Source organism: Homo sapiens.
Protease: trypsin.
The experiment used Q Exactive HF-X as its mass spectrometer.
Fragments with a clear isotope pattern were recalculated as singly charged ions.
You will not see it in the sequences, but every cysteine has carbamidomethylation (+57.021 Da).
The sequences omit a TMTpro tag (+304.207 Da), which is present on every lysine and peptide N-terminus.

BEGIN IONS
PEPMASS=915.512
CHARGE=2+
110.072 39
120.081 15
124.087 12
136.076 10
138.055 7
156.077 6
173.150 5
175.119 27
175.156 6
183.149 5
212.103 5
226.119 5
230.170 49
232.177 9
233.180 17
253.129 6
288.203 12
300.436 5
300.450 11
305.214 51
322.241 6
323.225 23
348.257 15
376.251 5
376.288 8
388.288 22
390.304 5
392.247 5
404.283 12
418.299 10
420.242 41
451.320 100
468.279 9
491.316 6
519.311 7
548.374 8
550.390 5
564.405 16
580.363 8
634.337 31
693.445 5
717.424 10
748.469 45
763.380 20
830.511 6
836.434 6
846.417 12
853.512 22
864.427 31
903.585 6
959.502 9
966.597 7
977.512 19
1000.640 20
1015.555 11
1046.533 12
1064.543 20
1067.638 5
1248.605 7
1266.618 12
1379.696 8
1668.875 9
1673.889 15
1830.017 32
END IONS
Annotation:
  451.320 y1
  305.214 tag ion
  748.469 y3-H2O
  420.242 b1
  1830.017 precursor
  864.427 b5
  634.337 b3
  853.512 y4
  763.380 b4
  1064.543 b7
  977.512 b6
  564.405 y2
  1046.533 b7-H2O
  846.417 b5-H2O
  1266.618 b8
  959.502 b6-H2O
  1379.696 b9
  519.311 b2
  966.597 y5
  1248.605 b8-H2O
  491.316 a2
  836.434 a5
  392.247 a1
  1067.638 y6
Top candidate: DVDETISW(ox)IK
Chance of being right: 90%
Molecular formula: C70[13C]14H134N14[15N]4O26
Theoretical neutral mass: 1829.0068 Da
Share of listed intensity explained: 53%
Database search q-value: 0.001
Source protein: Spectrin alpha chain, non-erythrocytic 1 (SPTAN1, Q13813)
Order taken from the database: none